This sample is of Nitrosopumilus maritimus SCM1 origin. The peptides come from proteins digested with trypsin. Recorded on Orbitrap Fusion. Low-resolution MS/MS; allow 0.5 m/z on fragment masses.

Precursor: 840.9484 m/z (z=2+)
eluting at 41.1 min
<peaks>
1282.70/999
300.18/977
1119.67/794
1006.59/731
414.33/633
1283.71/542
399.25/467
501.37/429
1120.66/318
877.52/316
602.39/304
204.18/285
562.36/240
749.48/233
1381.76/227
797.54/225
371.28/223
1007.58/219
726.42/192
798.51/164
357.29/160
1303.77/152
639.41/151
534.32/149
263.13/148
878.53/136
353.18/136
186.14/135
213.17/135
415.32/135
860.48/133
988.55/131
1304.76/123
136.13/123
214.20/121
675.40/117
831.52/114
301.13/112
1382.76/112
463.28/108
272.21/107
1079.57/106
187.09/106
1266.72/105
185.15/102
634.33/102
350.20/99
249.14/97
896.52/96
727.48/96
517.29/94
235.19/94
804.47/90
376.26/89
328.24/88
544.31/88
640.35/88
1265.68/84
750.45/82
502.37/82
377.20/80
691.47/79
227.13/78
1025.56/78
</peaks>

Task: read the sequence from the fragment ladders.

The 2+ precursor at m/z 840.9484 corresponds to a neutral mass of 1679.882 Da.

Beginning at water plus a proton (19.018), read the y ions from the C-terminus:
y2 204.18: +185.16 = tentatively A + N, or G + K/Q, order unknown
y4 414.33: +210.15 = tentatively L/I + P, order unknown
y5 501.37: +87.04 = S
y6 602.39: +101.02 = T
y7 749.48: +147.09 = F
y8 877.52: +128.04 = K/Q
y9 1006.59: +129.07 = E
y10 1119.67: +113.08 = L/I
y11 1282.70: +163.03 = Y
y12 1381.76: +99.06 = V
Subtracting the last y ion from MH+: 299.13 = tentatively L/I + W, order unknown

b series from the N-terminal end, starting value H+ (1.007):
b? 187.09: +186.08 = tentatively W, or A + D, or E + G, or S + V, order unknown
b? 300.18: +113.09 = L/I
b? 399.25: +99.07 = V
b? 562.36: +163.11 = Y
b? 675.40: +113.04 = L/I
b? 804.47: +129.07 = E
b? 1079.57: +275.10 = tentatively C(+57.02) + D, or F + K/Q, or K/Q + M(+15.99), order unknown

Partial sequence: (186.08 Da)LVYLE(K/Q)FTS(210.15 Da)(185.16 Da). L = Leu or Ile.

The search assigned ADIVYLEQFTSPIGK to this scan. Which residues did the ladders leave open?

- AD: calculated 186.064, observed 186.08
- PI: calculated 210.137, observed 210.15
- GK: calculated 185.116, observed 185.16
Peptide mass: 1679.877 Da (calculated).

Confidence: almost certain
Fragment ions: Y immonium at 136.13, y(2)-H2O+ at 186.14, b(2)+ at 187.09, y(2)+ at 204.18, a(3)+ at 272.21, b(3)+ at 300.18, a(4)+ at 371.28, b(4)+ at 399.25, y(4)+ at 414.33, y(4)+ isotope at 415.32, y(5)+ at 501.37, y(5)+ isotope at 502.37, a(5)+ at 534.32, b(5)-H2O+ at 544.31, b(5)+ at 562.36, y(6)+ at 602.39, b(6)+ at 675.40, y(12)++ at 691.47, y(7)+ at 749.48, y(7)+ isotope at 750.45, b(7)+ at 804.47, y(8)-NH3+ at 860.48, y(8)+ at 877.52, y(8)+ isotope at 878.53, y(9)-H2O+ at 988.55, y(9)+ at 1006.59, y(9)+ isotope at 1007.58, b(9)+ at 1079.57, y(10)+ at 1119.67, y(10)+ isotope at 1120.66, y(11)-NH3+ at 1265.68, y(11)+ at 1282.70, y(11)+ isotope at 1283.71, y(12)+ at 1381.76, y(12)+ isotope at 1382.76